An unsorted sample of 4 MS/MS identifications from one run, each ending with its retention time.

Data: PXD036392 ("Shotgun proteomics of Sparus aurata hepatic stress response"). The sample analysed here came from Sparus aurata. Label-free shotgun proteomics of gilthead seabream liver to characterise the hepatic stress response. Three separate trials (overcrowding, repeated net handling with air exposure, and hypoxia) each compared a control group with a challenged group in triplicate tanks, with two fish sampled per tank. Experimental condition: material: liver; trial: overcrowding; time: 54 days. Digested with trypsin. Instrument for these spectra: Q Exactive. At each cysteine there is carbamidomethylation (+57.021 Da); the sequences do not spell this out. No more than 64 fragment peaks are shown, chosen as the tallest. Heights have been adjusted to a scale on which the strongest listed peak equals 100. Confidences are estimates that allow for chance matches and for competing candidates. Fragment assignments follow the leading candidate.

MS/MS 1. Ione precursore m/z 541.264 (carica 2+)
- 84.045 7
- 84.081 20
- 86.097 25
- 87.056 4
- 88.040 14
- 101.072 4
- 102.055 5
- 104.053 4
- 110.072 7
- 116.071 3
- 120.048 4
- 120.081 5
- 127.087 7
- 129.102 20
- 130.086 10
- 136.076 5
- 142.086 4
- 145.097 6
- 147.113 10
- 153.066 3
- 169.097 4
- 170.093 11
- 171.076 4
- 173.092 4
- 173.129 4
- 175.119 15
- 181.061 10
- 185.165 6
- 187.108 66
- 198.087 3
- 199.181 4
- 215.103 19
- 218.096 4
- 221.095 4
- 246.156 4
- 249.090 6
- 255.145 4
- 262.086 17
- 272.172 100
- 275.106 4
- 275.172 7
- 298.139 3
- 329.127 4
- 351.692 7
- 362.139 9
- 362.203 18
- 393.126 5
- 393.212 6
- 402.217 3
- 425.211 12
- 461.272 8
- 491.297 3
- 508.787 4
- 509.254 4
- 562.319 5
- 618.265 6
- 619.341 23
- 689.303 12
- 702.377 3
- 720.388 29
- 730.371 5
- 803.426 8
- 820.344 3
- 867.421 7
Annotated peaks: 147.11 y1+ +K; 275.17 y3+ +GA; 362.20 y4+ +S; 461.27 y5+ +V; 562.32 y6+ +T; 619.34 y7+ +G; 720.39 y8+ +T; 867.42 y9+ +M(+15.99); 215.10 b2+ +DV; 362.14 b3+ +M(+15.99); 129.10 y1-H2O+; 130.09 y1-NH3+; 702.38 y8-H2O+; 351.69 y8-H2O++; 803.43 y9-CH4SO+; 425.21 y9-H2O++; 298.14 b3-CH4SO+; 88.04 a1+; 187.11 a2+; 84.08 imm(K-NH3); 104.05 imm(M)
Candidate peptides: {"DVM(+15.99)TGTVSGAK": "confident, 99%"}
Looks chimeric with: NM(+15.99)MAACDPR, charge 2, m/z 541.21; its peaks: 175.12 y1+; 262.09 b2+; 272.17 y2+; 393.13 b3+; 618.27 y5+; 689.30 y6+; 820.34 y7+
RT: 21.0 min

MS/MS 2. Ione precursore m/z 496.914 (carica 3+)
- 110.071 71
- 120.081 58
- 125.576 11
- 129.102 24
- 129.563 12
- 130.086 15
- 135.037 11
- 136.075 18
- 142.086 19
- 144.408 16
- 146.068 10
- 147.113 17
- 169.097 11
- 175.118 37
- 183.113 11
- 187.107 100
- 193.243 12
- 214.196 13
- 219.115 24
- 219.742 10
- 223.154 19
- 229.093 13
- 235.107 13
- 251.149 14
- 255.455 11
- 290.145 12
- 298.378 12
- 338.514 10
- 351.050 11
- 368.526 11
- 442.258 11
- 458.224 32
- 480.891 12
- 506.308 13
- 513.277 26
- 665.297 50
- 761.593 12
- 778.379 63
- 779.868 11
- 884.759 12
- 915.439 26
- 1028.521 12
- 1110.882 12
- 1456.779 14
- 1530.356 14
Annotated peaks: 175.12 y1+ +R; 290.15 y2+ +D; 665.30 y5+ +NNF; 778.38 y6+ +I; 915.44 y7+ +H; 458.22 y7++; 1028.52 y8+ +L; 187.11 a2+; 223.15 LH-CO internal; 229.09 NN internal; 251.15 LH internal; 110.07 imm(H); 120.08 imm(F)
Candidate peptides: {"DVM(+15.99)VLHINNFDR": "confident, 99%"}
RT: 79.2 min

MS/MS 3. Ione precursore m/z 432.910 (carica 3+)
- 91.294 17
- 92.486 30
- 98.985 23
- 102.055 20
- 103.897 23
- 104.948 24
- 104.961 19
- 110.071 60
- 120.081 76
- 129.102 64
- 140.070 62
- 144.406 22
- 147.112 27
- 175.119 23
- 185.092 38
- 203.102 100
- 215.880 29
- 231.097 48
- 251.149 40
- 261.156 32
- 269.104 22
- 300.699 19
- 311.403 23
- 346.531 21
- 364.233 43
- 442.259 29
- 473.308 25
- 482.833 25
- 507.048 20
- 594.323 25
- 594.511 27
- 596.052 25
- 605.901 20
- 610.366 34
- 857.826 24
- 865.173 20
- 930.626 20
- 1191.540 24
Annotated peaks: 147.11 y1+ +K; 261.16 y2+ +N; 473.31 y4+ +IV; 610.37 y5+ +H; 231.10 b2+ +TE; 129.10 y1-H2O+; 203.10 a2+; 364.23 LLH internal; 102.06 imm(E); 110.07 imm(H)
Candidate peptides: {"TETELLHIVNK": "confident, 99%"}
RT: 58.3 min

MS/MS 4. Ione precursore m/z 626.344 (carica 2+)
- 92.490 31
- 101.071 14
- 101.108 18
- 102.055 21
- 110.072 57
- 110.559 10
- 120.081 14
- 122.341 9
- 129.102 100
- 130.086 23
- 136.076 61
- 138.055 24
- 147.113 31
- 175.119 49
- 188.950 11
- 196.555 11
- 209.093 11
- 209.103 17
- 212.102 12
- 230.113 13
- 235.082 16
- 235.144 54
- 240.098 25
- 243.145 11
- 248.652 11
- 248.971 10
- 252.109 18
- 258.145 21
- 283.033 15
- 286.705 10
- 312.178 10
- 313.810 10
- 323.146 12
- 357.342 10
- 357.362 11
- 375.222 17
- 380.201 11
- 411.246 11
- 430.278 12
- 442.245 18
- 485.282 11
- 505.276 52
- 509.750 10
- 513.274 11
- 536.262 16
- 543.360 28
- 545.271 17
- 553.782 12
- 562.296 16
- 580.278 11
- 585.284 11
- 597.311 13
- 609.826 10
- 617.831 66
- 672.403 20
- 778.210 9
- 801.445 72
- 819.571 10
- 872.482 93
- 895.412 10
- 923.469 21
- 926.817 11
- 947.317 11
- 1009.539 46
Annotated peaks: 175.12 y1+ +R; 430.28 y4+ +AAL; 543.36 y5+ +L; 672.40 y6+ +E; 801.45 y7+ +E; 872.48 y8+ +A; 1009.54 y9+ +H; 505.28 y9++; 562.30 y10++ +N; 243.15 b2+ +KN; 380.20 b3+ +H; 580.28 b5+ +AE; 553.78 y10-NH3++; 101.11 a1+; 617.83 precursor-NH3++; 209.10 HA internal; 252.11 NH internal; 323.15 NHA internal; 102.06 imm(E); 110.07 imm(H)
Candidate peptides: {"KNHAEELAALR": "confident, 99%"}
RT: 26.0 min